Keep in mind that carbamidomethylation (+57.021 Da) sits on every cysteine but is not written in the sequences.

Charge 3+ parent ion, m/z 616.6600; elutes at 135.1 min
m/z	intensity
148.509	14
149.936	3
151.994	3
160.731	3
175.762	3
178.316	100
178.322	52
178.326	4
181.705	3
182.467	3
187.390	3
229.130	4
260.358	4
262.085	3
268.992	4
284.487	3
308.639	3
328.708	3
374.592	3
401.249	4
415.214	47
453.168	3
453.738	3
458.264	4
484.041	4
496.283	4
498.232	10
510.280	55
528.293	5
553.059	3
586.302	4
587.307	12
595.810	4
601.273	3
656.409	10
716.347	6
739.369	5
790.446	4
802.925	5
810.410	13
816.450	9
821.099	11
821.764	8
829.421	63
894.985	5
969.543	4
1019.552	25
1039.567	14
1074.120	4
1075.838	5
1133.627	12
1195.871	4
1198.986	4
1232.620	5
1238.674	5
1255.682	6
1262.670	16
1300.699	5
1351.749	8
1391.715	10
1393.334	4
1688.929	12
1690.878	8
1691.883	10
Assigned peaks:
y3-NH3^2+	229.13
y6^2+	415.21
b8^2+	453.74
z3	458.26
c4	498.23
b9^2+	510.28
y8^2+	528.29
y4-NH3	586.30
z4	587.31
z5	716.35
c6	739.37
c7	810.41
y6	829.42
b9	1019.55
z8	1039.57
c10	1133.63
z10	1238.67
c11	1262.67
z11	1351.75
c12	1391.72
c14	1690.88
c14 isotope	1691.88
Rank 1: LDDHLQALIPEEWLR
Estimated probability: 0.99
Alternatives: none found
Formula: C84H130N22O25
Theoretical neutral mass: 1846.9577 Da
Mass error: +0.2 ppm
Intensity explained: 50%
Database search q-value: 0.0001
Neutral mass: 1846.958 Da
Residues whose order the peaks leave open: L1-H4, W13-L14

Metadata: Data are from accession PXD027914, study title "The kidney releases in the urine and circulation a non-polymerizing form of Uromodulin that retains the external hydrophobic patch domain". Sample details: organism: Homo sapiens; method: Orbitrap Fusion Lumos, trypsin digest, EThcD. The digesting enzyme was trypsin. The technique used to fragment the peptides was EThcD.